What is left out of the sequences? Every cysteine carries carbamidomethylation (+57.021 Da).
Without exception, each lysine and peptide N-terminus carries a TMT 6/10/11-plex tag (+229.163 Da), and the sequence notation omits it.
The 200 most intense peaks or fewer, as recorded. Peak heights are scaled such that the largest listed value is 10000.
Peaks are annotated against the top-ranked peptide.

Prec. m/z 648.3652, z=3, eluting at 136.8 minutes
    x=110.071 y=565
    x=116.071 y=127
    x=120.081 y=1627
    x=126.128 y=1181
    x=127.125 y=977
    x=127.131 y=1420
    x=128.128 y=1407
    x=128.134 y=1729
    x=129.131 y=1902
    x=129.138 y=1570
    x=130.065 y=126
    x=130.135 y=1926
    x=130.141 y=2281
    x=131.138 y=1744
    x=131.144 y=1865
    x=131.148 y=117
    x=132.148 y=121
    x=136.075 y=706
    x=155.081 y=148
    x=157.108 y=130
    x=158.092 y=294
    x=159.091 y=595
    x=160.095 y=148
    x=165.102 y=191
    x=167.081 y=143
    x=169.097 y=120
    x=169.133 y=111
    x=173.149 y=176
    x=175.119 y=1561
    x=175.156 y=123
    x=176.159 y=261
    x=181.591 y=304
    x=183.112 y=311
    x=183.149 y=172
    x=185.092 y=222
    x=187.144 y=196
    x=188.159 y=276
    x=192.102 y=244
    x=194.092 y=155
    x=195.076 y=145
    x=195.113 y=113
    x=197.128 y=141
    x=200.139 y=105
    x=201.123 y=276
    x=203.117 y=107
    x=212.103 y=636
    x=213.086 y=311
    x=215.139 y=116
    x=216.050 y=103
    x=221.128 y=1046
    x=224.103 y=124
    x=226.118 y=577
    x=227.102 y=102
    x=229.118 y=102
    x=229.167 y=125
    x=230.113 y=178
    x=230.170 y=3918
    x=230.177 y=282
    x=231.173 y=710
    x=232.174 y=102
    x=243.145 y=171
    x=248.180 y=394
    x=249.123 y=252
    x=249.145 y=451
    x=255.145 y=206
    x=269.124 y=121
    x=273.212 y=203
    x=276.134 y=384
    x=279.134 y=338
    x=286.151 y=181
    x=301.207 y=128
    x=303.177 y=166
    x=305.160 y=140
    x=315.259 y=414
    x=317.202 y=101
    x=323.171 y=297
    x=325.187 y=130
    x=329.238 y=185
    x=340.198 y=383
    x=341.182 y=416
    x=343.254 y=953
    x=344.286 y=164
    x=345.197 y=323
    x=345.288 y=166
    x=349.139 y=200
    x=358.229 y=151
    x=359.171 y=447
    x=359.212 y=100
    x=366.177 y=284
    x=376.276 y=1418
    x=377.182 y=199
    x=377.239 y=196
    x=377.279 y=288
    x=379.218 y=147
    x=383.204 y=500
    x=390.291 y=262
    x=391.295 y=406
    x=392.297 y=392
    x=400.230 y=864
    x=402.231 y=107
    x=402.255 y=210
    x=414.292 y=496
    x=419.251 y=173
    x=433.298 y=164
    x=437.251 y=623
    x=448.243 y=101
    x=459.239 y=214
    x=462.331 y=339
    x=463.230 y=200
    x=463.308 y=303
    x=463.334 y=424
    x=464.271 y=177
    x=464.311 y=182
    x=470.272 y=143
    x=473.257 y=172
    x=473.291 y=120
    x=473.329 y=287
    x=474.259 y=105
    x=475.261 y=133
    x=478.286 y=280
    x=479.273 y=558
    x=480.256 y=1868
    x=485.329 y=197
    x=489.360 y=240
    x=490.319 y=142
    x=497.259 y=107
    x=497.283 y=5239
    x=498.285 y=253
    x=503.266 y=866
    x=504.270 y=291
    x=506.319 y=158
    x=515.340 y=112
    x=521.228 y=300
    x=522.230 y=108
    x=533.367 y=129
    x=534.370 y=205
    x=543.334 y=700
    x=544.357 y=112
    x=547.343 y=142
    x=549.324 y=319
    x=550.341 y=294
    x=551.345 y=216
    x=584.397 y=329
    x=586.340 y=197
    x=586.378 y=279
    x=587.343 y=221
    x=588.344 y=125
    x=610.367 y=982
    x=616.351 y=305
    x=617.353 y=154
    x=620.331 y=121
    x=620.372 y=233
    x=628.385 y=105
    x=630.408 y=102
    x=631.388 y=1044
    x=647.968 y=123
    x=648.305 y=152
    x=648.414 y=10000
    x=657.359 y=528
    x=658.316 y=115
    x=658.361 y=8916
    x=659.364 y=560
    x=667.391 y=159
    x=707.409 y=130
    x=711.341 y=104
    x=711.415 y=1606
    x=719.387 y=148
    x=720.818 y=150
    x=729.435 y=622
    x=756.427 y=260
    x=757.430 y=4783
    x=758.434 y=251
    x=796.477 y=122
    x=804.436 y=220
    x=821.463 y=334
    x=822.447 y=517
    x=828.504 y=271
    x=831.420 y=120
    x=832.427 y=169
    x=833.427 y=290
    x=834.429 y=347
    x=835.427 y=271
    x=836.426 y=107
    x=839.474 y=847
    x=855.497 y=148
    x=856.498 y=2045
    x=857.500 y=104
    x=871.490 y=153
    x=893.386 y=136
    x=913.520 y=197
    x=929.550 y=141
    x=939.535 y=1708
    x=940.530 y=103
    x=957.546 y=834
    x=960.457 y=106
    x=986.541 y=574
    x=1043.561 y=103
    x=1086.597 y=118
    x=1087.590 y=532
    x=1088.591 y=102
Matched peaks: y1 = 175.12 | y2 = 303.18 | y3 = 400.23 | y4 = 497.28 | y4++ = 249.15 | y5 = 610.37 | y6 = 711.42 | y7 = 839.47 | y8 = 986.54 | y9 = 1087.59 | b1 = 343.25 | b2 = 414.29 | b3 = 543.33 | b4 = 658.36 | b5 = 757.43 | b6 = 856.50 | b7 = 957.55 | y1-H2O = 157.11 | y1-NH3 = 158.09 | y2-NH3 = 286.15 | y3-NH3 = 383.20 | y4-H2O = 479.27 | y4-NH3 = 480.26 | y7-H2O = 821.46 | y7-NH3 = 822.45 | b7-H2O = 939.54 | b8-H2O = 1086.60 | a1 = 315.26 | a3 = 515.34 | a5 = 729.44 | a6 = 828.50 | a7 = 929.55 | internal VT-H2O = 183.11 | internal TL-CO = 187.14 | internal PP = 195.11 | internal TL-H2O = 197.13 | internal VT = 201.12 | internal QT-H2O = 212.10 | internal TL = 215.14 | internal TF-CO = 221.13 | internal PQ = 226.12 | internal QT = 230.11 | internal TF = 249.12 | internal FQ = 276.13 | internal PPQ = 323.17 | internal TFQ-H2O = 359.17 | internal TFQ = 377.18 | immonium F = 120.08 | whole tag = 230.17 | tag reporter = 126.13 | tag reporter = 127.13 | tag reporter = 127.13 | tag reporter = 128.13 | tag reporter = 128.13 | tag reporter = 129.13 | tag reporter = 129.14 | tag reporter = 130.14 | tag reporter = 130.14 | tag reporter = 131.14 | tag reporter = 131.14 | tag reporter = 131.15 | tag reporter isotope = 132.15 | whole tag isotope = 231.17 | whole tag 2nd isotope = 232.17 | y4 isotope = 498.29 | b4 isotope = 659.36 | b5 isotope = 758.43 | b6 isotope = 857.50 | b7-H2O isotope = 940.53 | y9 isotope = 1088.59
Putative peptide: LAEDVVTFQTLPPQR, probability 0.99
PTMs: only the fixed ones | Calculated mass: 1942.0727 Da | Error: +0.6 ppm | Matched intensity: 64% | Measured neutral mass: 1942.074 Da | Order taken from the database: none

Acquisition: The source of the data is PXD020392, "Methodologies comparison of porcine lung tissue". Taxonomy: Sus scrofa domesticus. Conditions of this sample: material: lung tissue; tmt mix: control and hydrogen sulfide inhalation lung samples; fraction: fraction 4. enzyme=trypsin. Note that the data were acquired on Orbitrap Fusion Lumos with HCD fragmentation.